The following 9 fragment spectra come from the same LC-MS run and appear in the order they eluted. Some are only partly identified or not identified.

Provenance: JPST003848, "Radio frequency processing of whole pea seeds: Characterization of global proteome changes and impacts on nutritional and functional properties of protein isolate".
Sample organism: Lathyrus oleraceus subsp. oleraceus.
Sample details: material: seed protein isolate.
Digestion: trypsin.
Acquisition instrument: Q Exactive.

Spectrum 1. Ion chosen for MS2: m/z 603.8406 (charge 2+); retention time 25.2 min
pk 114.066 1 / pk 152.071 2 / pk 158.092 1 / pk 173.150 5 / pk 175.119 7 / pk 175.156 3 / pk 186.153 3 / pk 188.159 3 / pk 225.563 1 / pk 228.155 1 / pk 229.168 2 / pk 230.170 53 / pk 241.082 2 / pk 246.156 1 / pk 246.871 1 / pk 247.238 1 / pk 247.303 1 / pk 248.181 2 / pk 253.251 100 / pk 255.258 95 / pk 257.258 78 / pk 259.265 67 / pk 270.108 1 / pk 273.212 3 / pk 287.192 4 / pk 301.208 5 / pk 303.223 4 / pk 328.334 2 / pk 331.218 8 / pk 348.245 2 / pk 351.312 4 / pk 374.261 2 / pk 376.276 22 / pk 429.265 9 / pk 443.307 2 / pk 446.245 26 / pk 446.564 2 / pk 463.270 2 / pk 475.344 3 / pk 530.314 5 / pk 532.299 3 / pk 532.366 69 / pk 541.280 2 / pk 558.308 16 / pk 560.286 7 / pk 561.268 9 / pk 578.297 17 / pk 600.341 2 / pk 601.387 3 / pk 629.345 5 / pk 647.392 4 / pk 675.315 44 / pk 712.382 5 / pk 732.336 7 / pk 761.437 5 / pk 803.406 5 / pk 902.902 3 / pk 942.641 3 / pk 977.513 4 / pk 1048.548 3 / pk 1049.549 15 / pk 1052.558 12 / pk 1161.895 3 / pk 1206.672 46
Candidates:
1) [+229.1629]-TDNN[+0.9840]GVK[+229.1629] - 0.99
Formula: C45[13C]8H89N11[15N]2O18
Precursor error: +0.7 ppm
Precursor neutral mass: 1205.667 Da
What each peak is: 376.276: y1, 475.344: y2, 532.366: y3, 647.392: y4, 761.437: y5, 331.218: b1, 446.245: b2, 560.286: b3, 675.315: b4, 732.336: b5, 303.223: a1, 532.299: a3, 1206.672: precursor, 230.170: cleaved tag

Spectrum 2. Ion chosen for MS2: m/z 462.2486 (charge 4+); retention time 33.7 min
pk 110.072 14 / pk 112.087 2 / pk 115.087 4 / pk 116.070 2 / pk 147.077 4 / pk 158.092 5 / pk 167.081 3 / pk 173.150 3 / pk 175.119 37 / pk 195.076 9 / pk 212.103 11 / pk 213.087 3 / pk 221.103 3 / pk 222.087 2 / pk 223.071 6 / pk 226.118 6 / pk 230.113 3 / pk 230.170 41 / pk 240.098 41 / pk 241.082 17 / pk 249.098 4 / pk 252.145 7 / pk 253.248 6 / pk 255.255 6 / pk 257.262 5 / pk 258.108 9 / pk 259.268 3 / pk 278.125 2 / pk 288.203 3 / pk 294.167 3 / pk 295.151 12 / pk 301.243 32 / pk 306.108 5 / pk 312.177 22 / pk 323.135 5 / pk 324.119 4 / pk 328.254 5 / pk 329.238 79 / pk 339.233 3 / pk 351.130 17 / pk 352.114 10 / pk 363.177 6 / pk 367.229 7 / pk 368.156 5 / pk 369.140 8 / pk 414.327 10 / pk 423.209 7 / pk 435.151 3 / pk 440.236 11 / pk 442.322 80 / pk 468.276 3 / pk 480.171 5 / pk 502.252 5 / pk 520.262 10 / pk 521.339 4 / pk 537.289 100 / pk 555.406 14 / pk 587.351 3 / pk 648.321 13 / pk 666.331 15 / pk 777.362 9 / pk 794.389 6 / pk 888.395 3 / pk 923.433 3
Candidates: none found
Precursor neutral mass: 1844.965 Da

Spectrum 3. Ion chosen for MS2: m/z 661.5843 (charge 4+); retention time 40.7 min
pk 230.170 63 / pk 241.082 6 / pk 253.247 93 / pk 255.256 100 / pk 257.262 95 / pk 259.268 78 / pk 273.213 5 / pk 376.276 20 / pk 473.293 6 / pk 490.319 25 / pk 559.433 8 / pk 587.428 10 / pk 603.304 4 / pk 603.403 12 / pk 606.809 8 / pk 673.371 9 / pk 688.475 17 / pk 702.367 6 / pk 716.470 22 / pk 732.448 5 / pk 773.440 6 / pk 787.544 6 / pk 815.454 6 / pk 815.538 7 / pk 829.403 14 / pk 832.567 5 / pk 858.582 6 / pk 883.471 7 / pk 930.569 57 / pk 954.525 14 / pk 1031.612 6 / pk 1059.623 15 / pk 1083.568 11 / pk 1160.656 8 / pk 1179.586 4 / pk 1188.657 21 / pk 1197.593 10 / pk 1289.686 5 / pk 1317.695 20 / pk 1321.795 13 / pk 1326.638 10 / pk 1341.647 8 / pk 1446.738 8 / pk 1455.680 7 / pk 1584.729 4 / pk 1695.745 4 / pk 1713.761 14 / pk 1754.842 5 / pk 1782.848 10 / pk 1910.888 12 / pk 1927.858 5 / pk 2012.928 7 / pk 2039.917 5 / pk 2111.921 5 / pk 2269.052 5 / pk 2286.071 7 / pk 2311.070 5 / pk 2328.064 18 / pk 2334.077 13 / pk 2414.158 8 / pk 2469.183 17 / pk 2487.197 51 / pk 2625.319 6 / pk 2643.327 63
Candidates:
1) [+229.1629]-K[+229.1629]EVDEEEEQGEEEINK[+229.1629] with a sodium ion in place of a proton (+21.982 Da); the site is not settled - 0.90
Organism: Pisum sativum
Precursor neutral mass: 2642.308 Da
What each peak is: 376.276: y1, 490.319: y2, 603.403: y3, 732.448: y4, 1197.593: y8, 1326.638: y9, 1455.680: y10, 1584.729: y11, 1713.761: y12, 1927.858: y14, 587.428: b1, 716.470: b2, 815.538: b3, 930.569: b4, 1188.657: b6, 1317.695: b7, 1446.738: b8, 1782.848: b11, 473.293: y2-NH3, 1179.586: y8-H2O, 1695.745: y12-H2O, 559.433: a1, 688.475: a2, 787.544: a3, 1160.656: a6, 1754.842: a11, 2643.327: precursor, 230.170: cleaved tag

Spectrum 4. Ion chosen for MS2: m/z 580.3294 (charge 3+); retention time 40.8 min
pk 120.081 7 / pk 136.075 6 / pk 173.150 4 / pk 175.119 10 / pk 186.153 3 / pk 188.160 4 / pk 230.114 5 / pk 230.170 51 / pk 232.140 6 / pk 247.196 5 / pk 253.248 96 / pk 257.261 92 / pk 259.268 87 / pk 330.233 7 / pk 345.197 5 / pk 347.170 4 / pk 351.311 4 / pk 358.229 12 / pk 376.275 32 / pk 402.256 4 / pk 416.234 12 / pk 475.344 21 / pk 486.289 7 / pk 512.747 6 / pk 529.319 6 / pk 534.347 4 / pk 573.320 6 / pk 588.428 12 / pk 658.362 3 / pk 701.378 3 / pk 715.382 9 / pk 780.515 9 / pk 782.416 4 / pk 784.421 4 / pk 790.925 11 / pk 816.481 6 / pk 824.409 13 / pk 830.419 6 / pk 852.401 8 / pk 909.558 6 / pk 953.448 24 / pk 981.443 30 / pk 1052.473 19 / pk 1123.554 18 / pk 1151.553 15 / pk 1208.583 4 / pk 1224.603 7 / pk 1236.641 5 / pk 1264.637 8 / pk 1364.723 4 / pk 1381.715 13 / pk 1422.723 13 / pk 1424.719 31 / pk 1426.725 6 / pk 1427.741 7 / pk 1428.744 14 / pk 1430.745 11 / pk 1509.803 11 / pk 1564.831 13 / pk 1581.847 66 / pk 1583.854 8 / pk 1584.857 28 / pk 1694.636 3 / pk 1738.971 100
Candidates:
1) [+229.1629]-QQSQEEAVIVK[+229.1629] with a sodium ion in place of a proton (+21.982 Da); the site is not settled - 0.90
Organism: Pisum sativum
Precursor neutral mass: 1737.966 Da
What each peak is: 376.275: y1, 475.344: y2, 588.428: y3, 909.558: y6, 358.229: b1, 486.289: b2, 573.320: b3, 701.378: b4, 830.419: b5, 981.443: b6, 1052.473: b7, 1151.553: b8, 1264.637: b9, 1364.723: y10-NH3, 330.233: a1, 953.448: a6, 1123.554: a8, 1236.641: a9, 1738.971: precursor, 230.170: cleaved tag

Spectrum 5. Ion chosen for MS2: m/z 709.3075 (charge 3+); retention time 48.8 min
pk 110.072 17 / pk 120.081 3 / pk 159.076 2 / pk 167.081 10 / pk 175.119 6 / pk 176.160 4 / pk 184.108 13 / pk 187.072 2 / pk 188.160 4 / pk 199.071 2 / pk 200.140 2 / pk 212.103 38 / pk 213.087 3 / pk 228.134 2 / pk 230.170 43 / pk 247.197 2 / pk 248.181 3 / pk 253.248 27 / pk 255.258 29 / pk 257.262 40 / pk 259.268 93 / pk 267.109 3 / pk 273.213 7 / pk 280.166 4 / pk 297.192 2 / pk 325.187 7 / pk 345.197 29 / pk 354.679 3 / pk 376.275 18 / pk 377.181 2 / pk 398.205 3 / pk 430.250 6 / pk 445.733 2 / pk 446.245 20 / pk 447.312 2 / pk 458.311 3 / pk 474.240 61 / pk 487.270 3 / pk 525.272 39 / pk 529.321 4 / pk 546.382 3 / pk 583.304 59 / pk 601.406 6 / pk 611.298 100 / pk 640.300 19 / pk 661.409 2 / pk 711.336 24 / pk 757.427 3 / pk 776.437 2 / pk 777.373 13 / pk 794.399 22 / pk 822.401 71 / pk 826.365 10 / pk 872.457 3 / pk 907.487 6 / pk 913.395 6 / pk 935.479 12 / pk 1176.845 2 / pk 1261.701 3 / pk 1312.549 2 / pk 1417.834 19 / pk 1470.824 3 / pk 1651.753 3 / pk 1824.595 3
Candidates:
1) [+229.1629]-DEHPNLC[+45.9877]ESDADC[+45.9877]K[+229.1629] - 0.90
Precursor neutral mass: 2124.901 Da
What each peak is: 376.275: y1, 525.272: y2, 640.300: y3, 711.336: y4, 826.365: y5, 913.395: y6, 345.197: b1, 474.240: b2, 611.298: b3, 354.679: b4++, 822.401: b5, 935.479: b6, 446.245: a2, 583.304: a3, 794.399: a5, 907.487: a6, 159.076: int. DA-CO, 184.108: int. PN-CO, 187.072: int. DA, 200.140: int. NL-CO, 212.103: int. PN, 228.134: int. NL, 267.109: int. EH, 325.187: int. PNL, 110.072: imm. H, 230.170: cleaved tag

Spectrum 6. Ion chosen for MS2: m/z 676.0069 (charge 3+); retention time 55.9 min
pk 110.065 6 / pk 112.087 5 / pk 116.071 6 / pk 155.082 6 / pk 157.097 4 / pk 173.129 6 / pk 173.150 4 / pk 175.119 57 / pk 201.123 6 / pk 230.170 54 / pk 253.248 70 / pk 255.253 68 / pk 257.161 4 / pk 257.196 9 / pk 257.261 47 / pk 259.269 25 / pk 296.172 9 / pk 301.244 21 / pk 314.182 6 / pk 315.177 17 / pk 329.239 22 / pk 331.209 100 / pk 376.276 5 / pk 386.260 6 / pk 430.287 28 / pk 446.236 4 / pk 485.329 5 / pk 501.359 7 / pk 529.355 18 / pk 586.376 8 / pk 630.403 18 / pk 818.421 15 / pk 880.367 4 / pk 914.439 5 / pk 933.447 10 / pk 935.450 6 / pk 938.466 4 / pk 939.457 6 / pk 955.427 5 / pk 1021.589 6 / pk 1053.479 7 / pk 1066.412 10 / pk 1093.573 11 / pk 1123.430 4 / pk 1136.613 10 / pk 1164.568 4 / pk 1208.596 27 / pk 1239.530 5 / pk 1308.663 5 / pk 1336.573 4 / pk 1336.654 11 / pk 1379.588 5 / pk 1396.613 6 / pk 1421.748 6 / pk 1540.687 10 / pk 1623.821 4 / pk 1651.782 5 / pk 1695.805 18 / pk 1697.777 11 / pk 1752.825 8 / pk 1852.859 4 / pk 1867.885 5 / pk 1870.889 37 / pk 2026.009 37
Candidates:
1) [+229.1629]-VTVTPGATDDQIMDGVR, carrying a sodium ion in place of a proton (+21.982 Da) at an undetermined site - 0.90
Precursor neutral mass: 2024.999 Da
What each peak is: 175.119: y1, 331.209: y3, 446.236: y4, 818.421: y7, 933.447: y8, 1396.613: y13, 1697.777: y16, 329.239: b1, 430.287: b2, 529.355: b3, 630.403: b4, 1093.573: b9, 1208.596: b10, 1336.654: b11, 1695.805: b14, 1752.825: b15, 257.161: y2-NH3, 314.182: y3-NH3, 1379.588: y13-NH3, 301.244: a1, 501.359: a3, 1308.663: a11, 2026.009: precursor, 155.082: int. PG, 157.097: int. GV, 173.129: int. TV-CO, 201.123: int. TV, 112.087: imm. R-NH3, 230.170: cleaved tag

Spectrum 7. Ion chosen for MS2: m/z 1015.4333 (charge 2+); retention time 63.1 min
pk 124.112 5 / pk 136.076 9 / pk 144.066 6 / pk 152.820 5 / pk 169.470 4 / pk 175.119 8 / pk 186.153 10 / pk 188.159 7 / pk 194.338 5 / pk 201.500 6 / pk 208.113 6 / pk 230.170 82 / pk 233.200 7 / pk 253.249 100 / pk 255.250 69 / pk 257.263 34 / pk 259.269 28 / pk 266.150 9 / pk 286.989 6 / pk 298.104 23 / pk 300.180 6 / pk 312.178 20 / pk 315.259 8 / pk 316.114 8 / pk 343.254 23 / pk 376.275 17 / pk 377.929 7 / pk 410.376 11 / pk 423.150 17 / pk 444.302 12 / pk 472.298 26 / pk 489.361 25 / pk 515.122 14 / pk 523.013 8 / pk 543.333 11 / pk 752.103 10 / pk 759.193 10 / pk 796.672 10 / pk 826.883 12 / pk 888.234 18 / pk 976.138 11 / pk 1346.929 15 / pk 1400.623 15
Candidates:
1) [+229.1629]-LEALNSAVDEDEDDDE + a sodium ion in place of a proton (+21.982 Da) (site open) - 0.40
Precursor neutral mass: 2028.852 Da
What each peak is: 515.122: y4, 759.193: y6, 888.234: y7, 343.254: b1, 472.298: b2, 543.333: b3, 315.259: a1, 444.302: a2, 230.170: cleaved tag

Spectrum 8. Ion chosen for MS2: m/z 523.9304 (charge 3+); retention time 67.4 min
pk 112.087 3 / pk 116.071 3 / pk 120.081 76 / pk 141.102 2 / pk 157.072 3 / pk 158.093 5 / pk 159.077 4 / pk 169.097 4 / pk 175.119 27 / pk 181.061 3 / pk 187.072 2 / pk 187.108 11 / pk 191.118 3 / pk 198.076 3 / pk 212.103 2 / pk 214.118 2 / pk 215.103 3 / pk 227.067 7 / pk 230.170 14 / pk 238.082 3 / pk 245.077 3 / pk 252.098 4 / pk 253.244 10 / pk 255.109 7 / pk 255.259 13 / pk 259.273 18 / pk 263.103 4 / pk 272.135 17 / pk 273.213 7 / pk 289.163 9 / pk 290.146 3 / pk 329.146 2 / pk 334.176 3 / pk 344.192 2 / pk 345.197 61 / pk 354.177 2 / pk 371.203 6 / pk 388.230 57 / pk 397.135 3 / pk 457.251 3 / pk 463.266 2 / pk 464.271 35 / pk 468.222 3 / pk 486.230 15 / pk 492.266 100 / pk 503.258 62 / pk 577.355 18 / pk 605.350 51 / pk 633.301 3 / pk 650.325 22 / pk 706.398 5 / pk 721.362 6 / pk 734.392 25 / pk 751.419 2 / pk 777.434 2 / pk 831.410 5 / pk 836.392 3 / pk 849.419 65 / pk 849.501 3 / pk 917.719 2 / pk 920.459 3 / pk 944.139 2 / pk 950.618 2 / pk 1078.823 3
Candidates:
1) [+229.1629]-DFLEDAFN[+0.9840]VNR - 0.99
Formula: C67[13C]4H105N16[15N]O23
Precursor error: +1.3 ppm
Precursor neutral mass: 1568.769 Da
What each peak is: 175.119: y1, 289.163: y2, 388.230: y3, 503.258: y4, 650.325: y5, 721.362: y6, 836.392: y7, 345.197: b1, 492.266: b2, 605.350: b3, 734.392: b4, 849.419: b5, 920.459: b6, 158.093: y1-NH3, 272.135: y2-NH3, 371.203: y3-NH3, 486.230: y4-NH3, 633.301: y5-NH3, 831.410: b5-H2O, 464.271: a2, 577.355: a3, 706.398: a4, 159.077: int. DA-CO, 187.072: int. DA, 187.108: int. N[+0.9840]V-CO, 214.118: int. VN, 215.103: int. N[+0.9840]V, 227.067: int. ED-H2O, 245.077: int. ED, 263.103: int. FN[+0.9840], 329.146: int. N[+0.9840]VN, 112.087: imm. R-NH3, 120.081: imm. F, 230.170: cleaved tag

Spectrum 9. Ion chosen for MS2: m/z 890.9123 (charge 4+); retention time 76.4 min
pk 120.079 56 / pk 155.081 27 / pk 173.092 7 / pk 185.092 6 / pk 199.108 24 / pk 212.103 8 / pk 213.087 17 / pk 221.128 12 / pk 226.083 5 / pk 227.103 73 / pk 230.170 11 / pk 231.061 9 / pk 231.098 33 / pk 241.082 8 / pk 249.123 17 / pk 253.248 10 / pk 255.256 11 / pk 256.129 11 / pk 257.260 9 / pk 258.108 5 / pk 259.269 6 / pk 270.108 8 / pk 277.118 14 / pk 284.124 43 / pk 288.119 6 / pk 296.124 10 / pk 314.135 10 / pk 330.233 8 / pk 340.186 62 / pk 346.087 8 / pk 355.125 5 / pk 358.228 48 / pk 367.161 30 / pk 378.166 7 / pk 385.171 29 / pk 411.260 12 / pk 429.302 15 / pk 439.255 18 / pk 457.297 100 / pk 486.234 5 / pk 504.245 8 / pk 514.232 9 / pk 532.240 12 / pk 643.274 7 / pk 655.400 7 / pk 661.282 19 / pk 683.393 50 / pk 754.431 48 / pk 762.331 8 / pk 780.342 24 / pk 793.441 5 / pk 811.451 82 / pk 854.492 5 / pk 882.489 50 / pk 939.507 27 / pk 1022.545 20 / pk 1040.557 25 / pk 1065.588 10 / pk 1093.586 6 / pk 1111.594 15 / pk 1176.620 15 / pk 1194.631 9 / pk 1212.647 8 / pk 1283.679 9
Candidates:
1) [+229.1629]-QVPEAGAGTATAQEENDDDDVPELVPGETFET - 0.90
Formula: C147[13C]4H231N36[15N]O62
Precursor error: +1.0 ppm
Organism: Pisum sativum
Precursor neutral mass: 3559.620 Da
Peptide ends: one end was not made by the enzyme
What each peak is: 780.342: y7, 358.228: b1, 457.297: b2, 683.393: b4, 754.431: b5, 811.451: b6, 882.489: b7, 939.507: b8, 1040.557: b9, 1111.594: b10, 1212.647: b11, 1283.679: b12, 231.098: y2-H2O, 378.166: y3-H2O, 762.331: y7-H2O, 793.441: b6-H2O, 1022.545: b9-H2O, 1093.586: b10-H2O, 1194.631: b11-H2O, 330.233: a1, 429.302: a2, 655.400: a4, 854.492: a7, 155.081: int. PG, 173.092: int. TA, 199.108: int. PE-CO, 221.128: int. TF-CO, 227.103: int. PE, 231.061: int. DD, 249.123: int. TF, 258.108: int. QE, 270.108: int. GET-H2O, 277.118: int. FE, 284.124: int. PGE, 288.119: int. GET, 340.186: int. PEL, 346.087: int. DDD, 385.171: int. PGET, 439.255: int. VPEL, 532.240: int. PGETF, 661.282: int. PGETFE, 120.079: imm. F, 230.170: cleaved tag